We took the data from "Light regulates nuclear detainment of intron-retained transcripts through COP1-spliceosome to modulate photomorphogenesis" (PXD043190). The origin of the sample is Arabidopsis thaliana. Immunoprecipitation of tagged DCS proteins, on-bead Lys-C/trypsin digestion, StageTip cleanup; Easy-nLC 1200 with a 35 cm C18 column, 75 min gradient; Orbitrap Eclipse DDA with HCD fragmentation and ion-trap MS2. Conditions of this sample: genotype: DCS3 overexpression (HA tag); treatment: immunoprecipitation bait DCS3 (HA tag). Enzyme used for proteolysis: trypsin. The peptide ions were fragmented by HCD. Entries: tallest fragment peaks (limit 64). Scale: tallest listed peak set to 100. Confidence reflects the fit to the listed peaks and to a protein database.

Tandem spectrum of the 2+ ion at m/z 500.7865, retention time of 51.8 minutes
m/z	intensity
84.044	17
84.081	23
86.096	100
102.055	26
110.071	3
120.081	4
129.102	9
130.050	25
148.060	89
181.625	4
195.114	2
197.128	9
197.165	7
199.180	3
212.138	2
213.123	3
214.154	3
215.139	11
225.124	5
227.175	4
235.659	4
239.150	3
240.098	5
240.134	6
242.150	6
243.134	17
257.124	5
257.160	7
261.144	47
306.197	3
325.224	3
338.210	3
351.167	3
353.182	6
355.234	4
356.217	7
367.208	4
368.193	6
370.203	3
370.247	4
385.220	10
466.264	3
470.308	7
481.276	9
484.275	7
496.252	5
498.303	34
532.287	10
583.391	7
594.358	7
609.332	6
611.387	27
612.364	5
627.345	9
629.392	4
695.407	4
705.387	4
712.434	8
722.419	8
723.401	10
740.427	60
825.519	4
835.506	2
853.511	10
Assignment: AVAQLKEIE
Chance of being right: 0.50
Alternative assignments: AVAQKLEIE (0.45)
The peaks leave doubt about the order of one residue pair.
Marked peaks (first sequence): 84.044 -> imm E-H2O; 84.081 -> imm K-NH3; 86.096 -> imm L/I; 102.055 -> imm E; 130.050 -> y(1)-H2O; 148.060 -> y(1); 214.154 -> a(3); 242.150 -> b(3); 243.134 -> y(2)-H2O; 261.144 -> y(2); 306.197 -> b(6)^2; 353.182 -> b(4)-NH3; 370.247 -> int(QLK); 466.264 -> b(5)-NH3; 583.391 -> a(6); 594.358 -> b(6)-NH3; 611.387 -> b(6); 712.434 -> a(7); 722.419 -> b(7)-H2O; 723.401 -> b(7)-NH3; 740.427 -> b(7); 825.519 -> a(8); 835.506 -> b(8)-H2O; 853.511 -> b(8)